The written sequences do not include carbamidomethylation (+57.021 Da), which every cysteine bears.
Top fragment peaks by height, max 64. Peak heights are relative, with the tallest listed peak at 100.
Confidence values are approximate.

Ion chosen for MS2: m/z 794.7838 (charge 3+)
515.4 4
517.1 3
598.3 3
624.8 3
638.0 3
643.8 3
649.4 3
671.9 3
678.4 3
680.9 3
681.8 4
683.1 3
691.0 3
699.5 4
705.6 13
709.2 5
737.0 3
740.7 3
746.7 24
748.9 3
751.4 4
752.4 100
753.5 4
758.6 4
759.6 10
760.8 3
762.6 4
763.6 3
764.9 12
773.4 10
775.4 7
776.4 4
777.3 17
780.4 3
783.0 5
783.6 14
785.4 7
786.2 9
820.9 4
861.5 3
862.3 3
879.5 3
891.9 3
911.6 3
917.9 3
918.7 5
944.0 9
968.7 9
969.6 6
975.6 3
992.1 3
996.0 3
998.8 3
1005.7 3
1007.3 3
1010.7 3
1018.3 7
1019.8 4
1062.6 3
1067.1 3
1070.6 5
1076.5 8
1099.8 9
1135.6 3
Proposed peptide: no peptide assigned
Observed mass: 2381.330 Da

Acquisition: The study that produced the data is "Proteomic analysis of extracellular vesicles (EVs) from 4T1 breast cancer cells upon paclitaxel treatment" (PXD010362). Material from Mus musculus was analysed. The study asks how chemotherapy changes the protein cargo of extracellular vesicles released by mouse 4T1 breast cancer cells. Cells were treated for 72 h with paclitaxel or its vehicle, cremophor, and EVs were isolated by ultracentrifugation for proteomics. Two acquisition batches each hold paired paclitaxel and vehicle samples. Recorded for this sample: strain: 4T1; material: extracellular vesicles; treatment: paclitaxel; time: 72 h; medium: EV-depleted medium with 5% FBS. Instrument for these spectra: LTQ Orbitrap Elite. Fragment m/z values are accurate only to about 0.5.